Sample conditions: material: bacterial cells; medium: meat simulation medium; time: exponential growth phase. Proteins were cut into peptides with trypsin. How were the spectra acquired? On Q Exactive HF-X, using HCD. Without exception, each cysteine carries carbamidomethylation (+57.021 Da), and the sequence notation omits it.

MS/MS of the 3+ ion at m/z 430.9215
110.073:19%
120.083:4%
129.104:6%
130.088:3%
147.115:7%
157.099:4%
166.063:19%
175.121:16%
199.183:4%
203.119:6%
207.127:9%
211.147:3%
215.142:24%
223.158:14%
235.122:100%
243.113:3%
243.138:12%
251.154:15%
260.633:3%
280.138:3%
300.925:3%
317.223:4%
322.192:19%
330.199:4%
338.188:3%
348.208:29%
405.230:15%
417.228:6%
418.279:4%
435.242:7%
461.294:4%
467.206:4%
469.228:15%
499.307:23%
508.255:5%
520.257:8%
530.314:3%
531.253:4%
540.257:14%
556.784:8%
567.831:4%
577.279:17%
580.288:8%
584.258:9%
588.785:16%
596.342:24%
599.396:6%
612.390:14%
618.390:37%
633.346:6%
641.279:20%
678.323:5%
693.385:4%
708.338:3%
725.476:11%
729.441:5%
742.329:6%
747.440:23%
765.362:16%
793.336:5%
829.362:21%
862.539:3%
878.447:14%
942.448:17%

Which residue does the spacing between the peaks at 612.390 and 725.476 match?
gap=113.086; residue=leucine or isoleucine (L/I); residue mass=113.084

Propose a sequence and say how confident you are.
VGANSHLLPINR (99%)

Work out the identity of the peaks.
ion	m/z
y1	175.121
y4	499.307
y5	612.390
y6	725.476
y7	862.539
y10^2	567.831
y11^2	596.342
b2	157.099
a2	129.104
imm H	110.073
Probable second peptide in the scan: IPHISTGDM(ox)FR/3 at m/z 430.55, with b2 211.147, y2 322.192, b3 348.208, b4 461.294, y3 469.228, y4 584.258, y5 641.279, y6 742.329, y7 829.362, y8 942.448